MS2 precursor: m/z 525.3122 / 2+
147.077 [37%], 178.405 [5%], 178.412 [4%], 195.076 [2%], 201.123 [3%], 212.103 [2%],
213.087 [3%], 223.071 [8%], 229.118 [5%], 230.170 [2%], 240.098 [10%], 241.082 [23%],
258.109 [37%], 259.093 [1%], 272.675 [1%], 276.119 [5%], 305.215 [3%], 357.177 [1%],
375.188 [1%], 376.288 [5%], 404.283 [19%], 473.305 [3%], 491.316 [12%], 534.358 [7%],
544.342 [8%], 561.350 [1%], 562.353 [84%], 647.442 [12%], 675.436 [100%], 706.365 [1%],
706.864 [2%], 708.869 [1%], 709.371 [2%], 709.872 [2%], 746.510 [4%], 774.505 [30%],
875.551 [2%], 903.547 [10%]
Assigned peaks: y1 (147.08), int(VE-CO) (201.12), int(VE) (229.12), y2-H2O (258.11), y2-NH3 (259.09), y2 (276.12), tag ion (305.22), y3-H2O (357.18), y3 (375.19), a1 (376.29), b1 (404.28), b2-H2O (473.31), b2 (491.32), a3 (534.36), b3-H2O (544.34), b3 (562.35), a4 (647.44), b4 (675.44), a5 (746.51), b5 (774.51), a6 (875.55), b6 (903.55)
Best hit: [TMTpro]-VSAIVEQ 99%
Mods: a TMTpro tag on the N-terminus; Precursor error: +0.9 ppm; Order taken from the database: none

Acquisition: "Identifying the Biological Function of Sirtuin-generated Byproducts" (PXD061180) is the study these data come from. The sample is from Homo sapiens. Recorded for this sample: strain: HCT116; material: cell lysate; extract: soluble fraction after 48-58 °C heat gradient; multiplexed treatments: water control, O-acetyl-ADP-ribose, ADP-ribose, nicotinamide, NAD, AMP (1 mM each). Protease for the digest: trypsin. Acquisition details: instrument Orbitrap Fusion Lumos, fragmentation HCD.